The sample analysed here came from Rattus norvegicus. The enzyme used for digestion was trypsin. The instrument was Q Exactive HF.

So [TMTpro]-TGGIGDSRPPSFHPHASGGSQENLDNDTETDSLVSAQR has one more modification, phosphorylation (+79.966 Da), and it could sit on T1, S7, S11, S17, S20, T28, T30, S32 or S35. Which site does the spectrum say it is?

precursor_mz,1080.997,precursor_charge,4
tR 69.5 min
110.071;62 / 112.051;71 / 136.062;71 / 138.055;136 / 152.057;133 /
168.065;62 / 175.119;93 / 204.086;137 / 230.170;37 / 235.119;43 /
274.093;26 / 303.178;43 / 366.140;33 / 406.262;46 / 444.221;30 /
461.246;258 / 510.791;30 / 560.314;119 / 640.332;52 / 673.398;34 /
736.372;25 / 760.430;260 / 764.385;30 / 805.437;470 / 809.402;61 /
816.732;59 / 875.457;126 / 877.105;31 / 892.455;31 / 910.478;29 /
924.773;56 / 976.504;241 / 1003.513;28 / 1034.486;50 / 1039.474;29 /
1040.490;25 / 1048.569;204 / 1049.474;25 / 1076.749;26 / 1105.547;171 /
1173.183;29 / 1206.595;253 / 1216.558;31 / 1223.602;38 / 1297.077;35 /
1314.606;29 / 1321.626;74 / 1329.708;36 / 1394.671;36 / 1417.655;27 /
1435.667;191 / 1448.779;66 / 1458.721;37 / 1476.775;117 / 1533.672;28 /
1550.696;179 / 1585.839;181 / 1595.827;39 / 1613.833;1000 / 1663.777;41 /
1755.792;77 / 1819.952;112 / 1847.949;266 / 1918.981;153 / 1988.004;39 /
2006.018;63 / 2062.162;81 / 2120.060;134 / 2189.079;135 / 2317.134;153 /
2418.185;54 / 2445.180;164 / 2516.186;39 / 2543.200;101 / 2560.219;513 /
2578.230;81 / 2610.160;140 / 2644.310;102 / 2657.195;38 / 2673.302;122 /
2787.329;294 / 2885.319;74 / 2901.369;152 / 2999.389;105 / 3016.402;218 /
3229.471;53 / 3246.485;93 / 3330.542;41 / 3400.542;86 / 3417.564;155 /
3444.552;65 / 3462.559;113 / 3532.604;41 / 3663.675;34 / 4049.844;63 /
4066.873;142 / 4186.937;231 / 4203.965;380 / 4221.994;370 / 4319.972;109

Take b17++ at 1003.513, b17 at 2006.018 and b19 at 2120.060: this evidence fits S20 and not S17. When tested against y11 at 1206.595, y13 at 1435.667 and y14 at 1550.696, the placement at S20 holds and the placement at T28 does not. The observation of b13 at 1613.833, b15 at 1847.949 and b16 at 1918.981 is consistent with S20 and inconsistent with S11. site: S20 | peptide: [TMTpro]-TGGIGDSRPPSFHPHASGGS[Phospho]QENLDNDTETDSLVSAQR.

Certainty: 0.98
Peak labels:
1613.833,b13
2560.219,b23-H3PO4
805.437,b6
1847.949,b15
760.430,y7
461.246,y4
1206.595,y11
976.504,y9
1048.569,b8
1435.667,y13
1585.839,a13
1550.696,y14
1105.547,y10
1918.981,b16
2317.134,b21-H3PO4
2610.160,y25-H3PO4
2189.079,b20-H3PO4
2120.060,b19
875.457,y8
2673.302,b24-H3PO4
560.314,y5
1476.775,b12
1819.952,a15
175.119,y1
1321.626,y12
1448.779,a12
2006.018,b17
110.071,imm. H
640.332,b16+++
406.262,b1
235.119,int(HP)
303.178,y2
1663.777,y15
1988.004,b17-H2O
1595.827,b13-H2O
1223.602,b22-H3PO4++
1394.671,b25-H3PO4++
1329.708,b11
673.398,y6
3663.675,b33-H3PO4
444.221,y4-NH3
1003.513,b17++
1533.672,y14-NH3
1417.655,y13-H2O
1076.749,p-NH3++++